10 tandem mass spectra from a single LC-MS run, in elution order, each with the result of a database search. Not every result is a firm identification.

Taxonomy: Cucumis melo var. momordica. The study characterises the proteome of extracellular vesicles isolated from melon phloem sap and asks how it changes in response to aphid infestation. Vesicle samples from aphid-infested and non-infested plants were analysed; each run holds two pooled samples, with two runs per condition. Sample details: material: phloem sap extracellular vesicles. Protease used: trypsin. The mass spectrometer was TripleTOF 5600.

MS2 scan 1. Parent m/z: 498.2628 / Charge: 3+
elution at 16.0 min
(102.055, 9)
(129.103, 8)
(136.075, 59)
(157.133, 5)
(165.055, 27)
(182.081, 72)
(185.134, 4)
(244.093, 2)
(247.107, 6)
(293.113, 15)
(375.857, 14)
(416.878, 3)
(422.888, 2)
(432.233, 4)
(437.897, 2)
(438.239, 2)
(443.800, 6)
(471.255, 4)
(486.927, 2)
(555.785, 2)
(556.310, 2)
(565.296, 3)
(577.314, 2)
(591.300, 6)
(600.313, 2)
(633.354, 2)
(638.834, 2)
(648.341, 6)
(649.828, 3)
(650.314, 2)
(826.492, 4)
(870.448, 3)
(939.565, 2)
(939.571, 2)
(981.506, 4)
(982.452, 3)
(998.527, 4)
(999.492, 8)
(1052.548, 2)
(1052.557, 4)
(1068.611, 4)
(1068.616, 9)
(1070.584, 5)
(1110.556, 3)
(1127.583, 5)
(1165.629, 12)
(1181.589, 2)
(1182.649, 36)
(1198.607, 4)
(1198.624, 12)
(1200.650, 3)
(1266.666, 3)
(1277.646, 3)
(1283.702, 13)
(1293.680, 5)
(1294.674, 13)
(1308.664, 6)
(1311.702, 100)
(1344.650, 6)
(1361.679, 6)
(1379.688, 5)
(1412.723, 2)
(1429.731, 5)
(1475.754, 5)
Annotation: 648.341 (y6), 1052.548 (y9 +KEF), 1181.589 (y10 +E), 591.300 (y10^2+), 1294.674 (y11 +L), 129.103 (y1-18), 1277.646 (y11-17), 638.834 (y11-18^2+), 102.055 (imm E)
Plausible peptides:
#1 TPLEKEFRGNSSK, 70%

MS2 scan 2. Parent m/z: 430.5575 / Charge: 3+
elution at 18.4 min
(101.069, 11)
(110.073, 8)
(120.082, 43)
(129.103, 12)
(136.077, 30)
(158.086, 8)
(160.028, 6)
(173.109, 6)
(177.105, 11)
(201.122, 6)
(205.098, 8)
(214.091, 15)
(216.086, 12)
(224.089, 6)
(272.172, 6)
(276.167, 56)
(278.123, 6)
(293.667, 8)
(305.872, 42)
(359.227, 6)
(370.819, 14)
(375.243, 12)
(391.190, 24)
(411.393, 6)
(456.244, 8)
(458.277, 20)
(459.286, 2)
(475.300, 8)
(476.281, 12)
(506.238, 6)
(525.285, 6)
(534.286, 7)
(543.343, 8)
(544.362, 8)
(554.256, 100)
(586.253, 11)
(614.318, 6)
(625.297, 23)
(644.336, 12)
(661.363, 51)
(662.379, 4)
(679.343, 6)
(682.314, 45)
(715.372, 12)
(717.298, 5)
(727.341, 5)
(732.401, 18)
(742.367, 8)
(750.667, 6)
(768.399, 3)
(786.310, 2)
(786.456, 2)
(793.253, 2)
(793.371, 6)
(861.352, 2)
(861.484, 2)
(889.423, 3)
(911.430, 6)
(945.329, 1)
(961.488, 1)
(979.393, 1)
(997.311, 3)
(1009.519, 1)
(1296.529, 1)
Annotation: none
Plausible peptides: no confident match

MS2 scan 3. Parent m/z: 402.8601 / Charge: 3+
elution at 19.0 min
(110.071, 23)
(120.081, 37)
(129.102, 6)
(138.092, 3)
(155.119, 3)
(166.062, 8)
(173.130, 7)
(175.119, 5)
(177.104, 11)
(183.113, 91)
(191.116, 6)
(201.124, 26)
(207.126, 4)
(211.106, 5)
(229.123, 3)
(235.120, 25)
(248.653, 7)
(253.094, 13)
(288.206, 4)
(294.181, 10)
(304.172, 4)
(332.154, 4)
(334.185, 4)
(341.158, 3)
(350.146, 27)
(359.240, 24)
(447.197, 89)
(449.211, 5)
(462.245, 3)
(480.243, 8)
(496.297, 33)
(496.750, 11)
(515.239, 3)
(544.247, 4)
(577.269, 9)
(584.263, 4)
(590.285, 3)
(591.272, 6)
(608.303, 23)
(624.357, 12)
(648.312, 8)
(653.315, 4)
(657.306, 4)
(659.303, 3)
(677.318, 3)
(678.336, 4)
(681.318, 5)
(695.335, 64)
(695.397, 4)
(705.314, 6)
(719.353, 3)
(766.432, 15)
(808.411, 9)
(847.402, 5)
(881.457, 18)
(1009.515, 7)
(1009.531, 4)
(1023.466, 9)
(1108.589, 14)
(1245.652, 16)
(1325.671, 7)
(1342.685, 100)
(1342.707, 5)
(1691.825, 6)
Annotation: none
Plausible peptides: unidentified

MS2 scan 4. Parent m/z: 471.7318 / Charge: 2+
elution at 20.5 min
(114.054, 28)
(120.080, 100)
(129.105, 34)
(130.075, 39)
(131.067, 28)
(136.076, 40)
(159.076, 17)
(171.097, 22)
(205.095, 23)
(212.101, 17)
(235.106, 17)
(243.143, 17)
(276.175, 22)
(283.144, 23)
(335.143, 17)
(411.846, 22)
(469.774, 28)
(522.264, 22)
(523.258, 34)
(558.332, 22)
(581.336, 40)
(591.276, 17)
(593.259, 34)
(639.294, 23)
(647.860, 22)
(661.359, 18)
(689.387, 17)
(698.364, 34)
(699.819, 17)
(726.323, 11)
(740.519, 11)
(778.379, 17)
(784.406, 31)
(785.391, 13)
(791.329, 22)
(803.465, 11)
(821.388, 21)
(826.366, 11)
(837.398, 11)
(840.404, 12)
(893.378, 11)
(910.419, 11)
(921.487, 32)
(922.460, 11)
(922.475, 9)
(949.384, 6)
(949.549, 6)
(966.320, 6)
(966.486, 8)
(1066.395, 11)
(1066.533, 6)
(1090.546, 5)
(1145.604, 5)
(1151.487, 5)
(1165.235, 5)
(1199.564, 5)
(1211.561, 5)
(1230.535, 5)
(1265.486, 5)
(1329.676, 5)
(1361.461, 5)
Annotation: none
Plausible peptides: no confident match

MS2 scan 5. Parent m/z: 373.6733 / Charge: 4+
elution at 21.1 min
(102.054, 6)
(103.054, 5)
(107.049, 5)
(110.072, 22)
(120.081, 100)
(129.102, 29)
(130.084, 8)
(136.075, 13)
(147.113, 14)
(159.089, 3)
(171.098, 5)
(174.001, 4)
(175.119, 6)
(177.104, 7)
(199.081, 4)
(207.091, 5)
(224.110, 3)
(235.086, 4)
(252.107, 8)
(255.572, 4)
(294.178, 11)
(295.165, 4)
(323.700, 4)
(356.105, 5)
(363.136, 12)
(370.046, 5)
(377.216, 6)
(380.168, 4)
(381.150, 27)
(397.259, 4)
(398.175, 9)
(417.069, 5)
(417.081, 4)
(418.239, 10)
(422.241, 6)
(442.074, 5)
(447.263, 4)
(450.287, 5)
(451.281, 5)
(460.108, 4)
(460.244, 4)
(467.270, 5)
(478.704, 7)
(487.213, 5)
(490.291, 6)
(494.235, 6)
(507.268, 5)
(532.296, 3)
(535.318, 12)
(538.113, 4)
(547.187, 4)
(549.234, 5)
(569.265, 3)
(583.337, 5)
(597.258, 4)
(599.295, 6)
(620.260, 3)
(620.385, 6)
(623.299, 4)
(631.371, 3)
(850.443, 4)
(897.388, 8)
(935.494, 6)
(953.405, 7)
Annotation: none
Plausible peptides: no reliable match

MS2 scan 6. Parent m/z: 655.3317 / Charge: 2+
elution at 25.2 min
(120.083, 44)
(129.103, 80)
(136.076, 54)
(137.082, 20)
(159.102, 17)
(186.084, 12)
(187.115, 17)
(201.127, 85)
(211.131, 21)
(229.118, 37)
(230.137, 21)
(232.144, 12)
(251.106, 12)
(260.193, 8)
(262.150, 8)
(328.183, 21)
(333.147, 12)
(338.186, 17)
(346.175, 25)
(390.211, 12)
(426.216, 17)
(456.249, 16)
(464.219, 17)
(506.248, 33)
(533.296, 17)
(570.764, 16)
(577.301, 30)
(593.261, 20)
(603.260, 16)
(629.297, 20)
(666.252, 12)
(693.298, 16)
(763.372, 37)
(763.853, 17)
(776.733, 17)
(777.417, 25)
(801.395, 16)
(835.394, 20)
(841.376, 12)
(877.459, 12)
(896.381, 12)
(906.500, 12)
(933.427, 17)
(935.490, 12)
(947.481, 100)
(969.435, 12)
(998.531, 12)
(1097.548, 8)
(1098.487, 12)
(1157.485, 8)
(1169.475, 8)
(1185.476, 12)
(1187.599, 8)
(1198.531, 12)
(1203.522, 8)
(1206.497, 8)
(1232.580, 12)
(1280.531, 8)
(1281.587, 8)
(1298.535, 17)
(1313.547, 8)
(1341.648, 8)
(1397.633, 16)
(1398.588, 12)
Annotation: none
Plausible peptides: no peptide assigned

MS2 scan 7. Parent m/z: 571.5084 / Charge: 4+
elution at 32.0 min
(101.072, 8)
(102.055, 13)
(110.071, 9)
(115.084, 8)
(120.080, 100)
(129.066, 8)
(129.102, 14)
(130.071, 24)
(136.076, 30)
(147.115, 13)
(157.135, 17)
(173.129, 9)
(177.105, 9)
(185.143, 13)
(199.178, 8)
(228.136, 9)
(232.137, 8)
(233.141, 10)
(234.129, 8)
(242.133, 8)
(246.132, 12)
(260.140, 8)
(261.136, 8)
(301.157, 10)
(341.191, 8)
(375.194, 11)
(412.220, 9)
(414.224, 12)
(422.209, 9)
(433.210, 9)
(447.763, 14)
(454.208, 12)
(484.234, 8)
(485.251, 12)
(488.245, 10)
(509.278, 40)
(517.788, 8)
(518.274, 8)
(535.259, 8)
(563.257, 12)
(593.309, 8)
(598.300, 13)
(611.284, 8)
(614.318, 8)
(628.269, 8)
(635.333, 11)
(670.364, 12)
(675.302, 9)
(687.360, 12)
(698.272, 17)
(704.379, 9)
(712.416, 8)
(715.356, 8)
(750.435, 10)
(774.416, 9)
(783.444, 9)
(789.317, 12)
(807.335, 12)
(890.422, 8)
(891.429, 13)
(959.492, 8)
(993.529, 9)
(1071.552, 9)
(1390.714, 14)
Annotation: none
Plausible peptides: unknown

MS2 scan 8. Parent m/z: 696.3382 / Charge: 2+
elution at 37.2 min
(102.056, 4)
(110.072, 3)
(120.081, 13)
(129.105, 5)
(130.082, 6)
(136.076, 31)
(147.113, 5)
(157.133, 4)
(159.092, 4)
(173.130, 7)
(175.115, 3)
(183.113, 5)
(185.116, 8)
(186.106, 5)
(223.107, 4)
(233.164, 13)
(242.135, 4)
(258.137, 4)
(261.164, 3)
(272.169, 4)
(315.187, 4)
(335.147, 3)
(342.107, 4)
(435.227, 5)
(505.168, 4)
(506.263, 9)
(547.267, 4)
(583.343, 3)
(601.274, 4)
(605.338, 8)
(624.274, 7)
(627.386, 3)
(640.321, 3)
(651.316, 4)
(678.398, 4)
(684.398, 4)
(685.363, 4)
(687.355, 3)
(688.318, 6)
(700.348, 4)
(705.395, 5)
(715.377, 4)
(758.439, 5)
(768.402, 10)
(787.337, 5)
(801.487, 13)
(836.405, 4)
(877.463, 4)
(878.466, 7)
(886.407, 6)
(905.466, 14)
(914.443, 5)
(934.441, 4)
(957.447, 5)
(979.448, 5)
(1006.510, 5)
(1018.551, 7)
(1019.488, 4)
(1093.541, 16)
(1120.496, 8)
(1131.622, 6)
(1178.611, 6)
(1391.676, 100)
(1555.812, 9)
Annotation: 147.113 (y1 +K), 506.263 (y4 +MLD), 605.338 (y5 +V), 601.274 (b5), 787.337 (b7 +EG), 886.407 (b8 +V)
Plausible peptides:
#1 DDKELEGVMLDK, 35%

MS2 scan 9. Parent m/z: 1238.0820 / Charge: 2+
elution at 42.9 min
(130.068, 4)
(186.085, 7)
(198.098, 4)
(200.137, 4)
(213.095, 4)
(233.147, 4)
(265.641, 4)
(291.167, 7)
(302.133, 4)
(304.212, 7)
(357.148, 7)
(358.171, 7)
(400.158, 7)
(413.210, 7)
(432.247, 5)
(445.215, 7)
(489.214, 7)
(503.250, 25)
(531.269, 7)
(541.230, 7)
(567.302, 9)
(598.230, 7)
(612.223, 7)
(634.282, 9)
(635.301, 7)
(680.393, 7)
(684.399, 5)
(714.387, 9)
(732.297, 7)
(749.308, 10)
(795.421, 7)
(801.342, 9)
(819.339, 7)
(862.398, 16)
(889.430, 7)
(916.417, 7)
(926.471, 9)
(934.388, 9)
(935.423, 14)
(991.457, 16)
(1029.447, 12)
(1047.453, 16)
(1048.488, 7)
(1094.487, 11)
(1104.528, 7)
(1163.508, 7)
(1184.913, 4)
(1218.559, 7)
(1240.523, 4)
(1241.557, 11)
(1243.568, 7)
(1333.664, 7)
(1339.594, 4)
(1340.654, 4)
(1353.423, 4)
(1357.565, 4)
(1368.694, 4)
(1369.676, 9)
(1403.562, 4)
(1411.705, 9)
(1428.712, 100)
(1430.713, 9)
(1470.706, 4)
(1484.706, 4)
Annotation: none
Plausible peptides: no peptide assigned

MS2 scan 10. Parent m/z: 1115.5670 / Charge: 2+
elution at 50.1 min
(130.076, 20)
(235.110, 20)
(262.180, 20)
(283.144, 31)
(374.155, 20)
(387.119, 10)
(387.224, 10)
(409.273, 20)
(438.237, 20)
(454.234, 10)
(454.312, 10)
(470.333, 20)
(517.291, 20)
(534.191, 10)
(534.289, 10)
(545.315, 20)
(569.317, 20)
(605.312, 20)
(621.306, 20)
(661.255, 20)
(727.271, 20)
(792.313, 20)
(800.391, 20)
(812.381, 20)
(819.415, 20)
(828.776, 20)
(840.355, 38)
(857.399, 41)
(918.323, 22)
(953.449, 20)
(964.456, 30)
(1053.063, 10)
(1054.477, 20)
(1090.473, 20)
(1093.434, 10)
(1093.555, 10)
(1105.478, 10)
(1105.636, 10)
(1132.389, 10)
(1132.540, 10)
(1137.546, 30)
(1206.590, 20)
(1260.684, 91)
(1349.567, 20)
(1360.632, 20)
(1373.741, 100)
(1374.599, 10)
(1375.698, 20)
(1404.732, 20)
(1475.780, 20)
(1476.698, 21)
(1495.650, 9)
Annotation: 470.333 (y4), 1260.684 (y11), 1373.741 (y12 +L), 857.399 (b7), 1374.599 (b11), 727.271 (b6-17), 840.355 (b7-17), 953.449 (b8-17), 283.144 (a2)
Plausible peptides:
#1 FYFGDNILPC[+57.0215]FESGIPLLK, 60%